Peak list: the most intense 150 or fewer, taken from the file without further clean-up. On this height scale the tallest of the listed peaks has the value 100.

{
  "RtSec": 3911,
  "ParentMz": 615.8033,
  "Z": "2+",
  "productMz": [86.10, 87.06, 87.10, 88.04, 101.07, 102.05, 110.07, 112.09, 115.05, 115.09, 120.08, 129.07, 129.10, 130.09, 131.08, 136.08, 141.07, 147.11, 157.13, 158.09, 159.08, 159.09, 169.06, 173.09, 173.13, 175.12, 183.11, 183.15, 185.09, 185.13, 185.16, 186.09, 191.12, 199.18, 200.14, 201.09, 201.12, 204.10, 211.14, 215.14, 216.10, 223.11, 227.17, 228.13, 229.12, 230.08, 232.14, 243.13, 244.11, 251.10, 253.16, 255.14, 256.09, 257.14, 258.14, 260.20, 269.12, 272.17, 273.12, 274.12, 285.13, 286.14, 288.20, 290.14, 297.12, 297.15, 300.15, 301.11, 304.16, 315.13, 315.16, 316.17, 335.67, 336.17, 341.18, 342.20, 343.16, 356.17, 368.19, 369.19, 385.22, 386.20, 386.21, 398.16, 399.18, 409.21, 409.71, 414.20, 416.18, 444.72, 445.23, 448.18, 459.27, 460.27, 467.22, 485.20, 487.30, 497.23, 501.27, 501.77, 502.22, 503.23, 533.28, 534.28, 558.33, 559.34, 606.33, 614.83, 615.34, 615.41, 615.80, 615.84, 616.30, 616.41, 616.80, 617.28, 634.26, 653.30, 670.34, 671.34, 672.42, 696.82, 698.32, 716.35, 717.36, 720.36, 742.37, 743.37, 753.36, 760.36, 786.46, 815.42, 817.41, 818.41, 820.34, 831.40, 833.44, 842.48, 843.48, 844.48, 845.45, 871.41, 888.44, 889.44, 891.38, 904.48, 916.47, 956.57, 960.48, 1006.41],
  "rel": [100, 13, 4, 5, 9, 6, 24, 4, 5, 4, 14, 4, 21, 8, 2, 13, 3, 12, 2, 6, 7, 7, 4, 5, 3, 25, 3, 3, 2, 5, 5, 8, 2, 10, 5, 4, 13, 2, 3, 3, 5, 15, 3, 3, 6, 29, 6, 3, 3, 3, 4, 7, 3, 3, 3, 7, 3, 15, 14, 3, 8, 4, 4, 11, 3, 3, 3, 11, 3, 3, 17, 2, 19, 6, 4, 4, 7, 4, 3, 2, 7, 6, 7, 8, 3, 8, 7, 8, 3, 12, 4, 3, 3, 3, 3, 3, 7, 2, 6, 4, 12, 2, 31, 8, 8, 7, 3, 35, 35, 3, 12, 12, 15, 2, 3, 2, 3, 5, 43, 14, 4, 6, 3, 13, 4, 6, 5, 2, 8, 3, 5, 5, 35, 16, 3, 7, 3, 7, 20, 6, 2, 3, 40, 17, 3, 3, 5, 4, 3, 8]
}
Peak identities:
mz,ion
175.12,y1+ +R
272.17,y2+ +P
386.21,y3+ +N
533.28,y4+ +F
670.34,y5+ +H
335.67,y5++
817.41,y6+ +F
409.21,y6++
888.44,y7+ +A
444.72,y7++
501.27,y8++ +I
115.05,b2+ +GG
230.08,b3+ +D
343.16,b4+ +I
414.20,b5+ +A
698.32,b7+ +FH
158.09,y1-NH3+
255.14,y2-NH3+
871.41,y7-NH3+
87.06,a2+
315.16,a4+
615.80,precursor++
157.13,internal IA-CO
185.13,internal IA
201.12,internal DI-CO
229.12,internal DI
257.14,internal FH-CO
285.13,internal FH
286.14,internal GDI
300.15,internal DIA
356.17,internal AFH
399.18,internal HFN
86.10,L/I immonium
88.04,D immonium
110.07,H immonium
112.09,R-NH3 immonium
120.08,F immonium
87.10,L/I immonium iso1
316.17,a4+ iso1
336.17,y5++ iso1
409.71,y6++ iso1
445.23,y7++ iso1
501.77,y8++ iso1
534.28,y4+ iso1
616.30,precursor++ iso1
616.80,precursor++ iso2
671.34,y5+ iso1
818.41,y6+ iso1
889.44,y7+ iso1
Peptide call: GGDIAFHFNPR - almost certain
Matched intensity: 52%
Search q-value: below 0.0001
Protein match: Galectin (LOC115597270, A0A671TPY3)
Location: 178-188
Taxon: Sparus aurata
Measured neutral mass: 1229.592 Da
Order taken from the database: none
Looks chimeric with: TGNLGNIVQVGR, charge 2, m/z 614.34; its peaks: b2+ 159.08, y2+ 232.14, b3+ 273.12, b4+ 386.20, y4+ 459.27, y5+ 558.33, y8+ 842.48

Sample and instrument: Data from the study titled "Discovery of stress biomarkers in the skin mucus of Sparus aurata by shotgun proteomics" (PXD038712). organism=Sparus aurata. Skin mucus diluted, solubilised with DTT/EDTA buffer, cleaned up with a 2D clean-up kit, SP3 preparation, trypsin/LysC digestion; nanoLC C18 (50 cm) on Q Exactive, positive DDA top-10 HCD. Enzymatic digestion was performed using trypsin. Instrument: Q Exactive.